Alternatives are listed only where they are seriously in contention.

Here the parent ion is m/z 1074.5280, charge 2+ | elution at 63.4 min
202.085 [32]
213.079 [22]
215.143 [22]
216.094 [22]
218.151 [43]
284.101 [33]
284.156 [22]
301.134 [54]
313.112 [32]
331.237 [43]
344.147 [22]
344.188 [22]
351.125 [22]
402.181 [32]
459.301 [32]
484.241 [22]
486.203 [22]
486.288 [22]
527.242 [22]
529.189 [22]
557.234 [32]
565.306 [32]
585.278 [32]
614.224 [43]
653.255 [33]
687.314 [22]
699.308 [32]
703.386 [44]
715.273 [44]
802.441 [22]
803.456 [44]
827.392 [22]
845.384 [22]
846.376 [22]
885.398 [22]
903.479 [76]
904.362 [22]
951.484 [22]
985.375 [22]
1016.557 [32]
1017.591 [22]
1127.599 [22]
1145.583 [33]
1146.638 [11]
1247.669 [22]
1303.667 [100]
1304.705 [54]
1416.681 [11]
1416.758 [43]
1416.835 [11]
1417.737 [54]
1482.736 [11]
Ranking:
#1 WNTDNTLGTEITVEDQIAK, 0.99
Chemical formula: C92H146N24O35
Mass error: +1.5 ppm
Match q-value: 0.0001
Measured neutral mass: 2147.041 Da
Residues the ladder does not order: W1-N2, D4-T6, G8-T9, V13-D15, A18-K19
Labelled peaks:
y2 218.15
y3 331.24
y4 459.30
y7 802.44
y8 903.48
y9 1016.56
y10 1145.58
y12 1303.67
y13 1416.76
b2 301.13
b3 402.18
b7 845.38
y10-H2O 1127.60
b2-NH3 284.10
b5-NH3 614.22
b6-NH3 715.27
internal VED 344.15

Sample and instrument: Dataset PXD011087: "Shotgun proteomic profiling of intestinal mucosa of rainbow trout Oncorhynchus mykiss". The sample was taken from Oncorhynchus mykiss. Recorded for this sample: material: posterior intestinal mucosa; treatment: mock exposure (sterile tryptic soya broth); time: 3 days post exposure; extract: FASP tryptic digest. Proteolytic enzyme: trypsin. Spectra were acquired on TripleTOF 5600.